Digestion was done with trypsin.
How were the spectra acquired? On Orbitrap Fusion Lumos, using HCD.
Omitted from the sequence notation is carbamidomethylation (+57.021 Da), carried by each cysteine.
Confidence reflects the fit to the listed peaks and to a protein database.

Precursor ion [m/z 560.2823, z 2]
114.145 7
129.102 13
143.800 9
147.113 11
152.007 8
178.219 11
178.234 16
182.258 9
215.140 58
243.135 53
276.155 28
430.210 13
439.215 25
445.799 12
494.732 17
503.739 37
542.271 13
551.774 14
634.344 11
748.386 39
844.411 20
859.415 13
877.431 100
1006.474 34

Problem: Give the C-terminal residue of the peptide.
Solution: Lysine, K.

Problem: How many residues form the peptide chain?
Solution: Number of residues: 9.

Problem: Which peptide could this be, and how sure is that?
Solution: LEENTKEEK
Match confidence: confident

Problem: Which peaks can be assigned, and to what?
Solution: 877.43 -> y7, 215.14 -> a2, 243.14 -> b2, 748.39 -> y6, 503.74 -> y8²⁺, 1006.47 -> y8, 276.16 -> y2, 439.22 -> y7²⁺, 844.41 -> b7, 494.73 -> y8-H2O²⁺, 551.77 -> p-NH3²⁺, 129.10 -> y1-H2O, 859.42 -> y7-H2O, 430.21 -> y7-H2O²⁺, 634.34 -> y5, 147.11 -> y1

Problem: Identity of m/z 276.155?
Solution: The m/z 276.155 peak is y2, meaning the last 2 residues (EK), charge 1+.

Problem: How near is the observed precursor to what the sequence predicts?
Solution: Compared with the calculated m/z (560.2800), the error amounts to +4.0 ppm.